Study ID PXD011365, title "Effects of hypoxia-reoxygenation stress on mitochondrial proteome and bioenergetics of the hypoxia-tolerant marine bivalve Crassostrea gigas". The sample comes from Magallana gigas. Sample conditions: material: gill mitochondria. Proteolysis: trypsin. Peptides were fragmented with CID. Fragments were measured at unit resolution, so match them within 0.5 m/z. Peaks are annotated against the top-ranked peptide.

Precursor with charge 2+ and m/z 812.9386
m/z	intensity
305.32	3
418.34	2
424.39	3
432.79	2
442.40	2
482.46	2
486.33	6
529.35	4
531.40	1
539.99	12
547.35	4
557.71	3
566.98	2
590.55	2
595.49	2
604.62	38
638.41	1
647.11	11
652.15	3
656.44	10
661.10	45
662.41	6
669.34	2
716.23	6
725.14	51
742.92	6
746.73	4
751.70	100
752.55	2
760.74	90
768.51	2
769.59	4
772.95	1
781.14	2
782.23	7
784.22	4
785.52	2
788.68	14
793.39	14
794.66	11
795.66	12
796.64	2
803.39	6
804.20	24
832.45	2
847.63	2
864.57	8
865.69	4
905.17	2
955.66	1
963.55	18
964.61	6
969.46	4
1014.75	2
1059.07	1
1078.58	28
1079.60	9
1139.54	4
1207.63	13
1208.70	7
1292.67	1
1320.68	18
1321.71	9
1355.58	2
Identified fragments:
760.74	b14^2
725.14	b13^2
661.10	b12^2
604.62	b11^2
1078.58	b10
804.20	p-H2O^2
1320.68	b12
963.55	b9
793.39	b7
1207.63	b11
539.99	b10^2
656.44	b6
1321.71	b12 M+1
1079.60	b10 M+1
864.57	b8
1208.70	b11 M+1
486.33	b4
662.41	y6
964.61	b9 M+1
1139.54	y11
865.69	b8 M+1
547.35	y5
969.46	y9
529.35	y5-H2O
305.32	y3
832.45	y8
418.34	y4
638.41	b6-H2O
Candidate peptides:
1) LRSEGLHAVDEIKAS (secure)
Modified residues: none
Monoisotopic mass: 1623.8580 Da
Error: +2.8 ppm
Bond coverage: 10 of 14
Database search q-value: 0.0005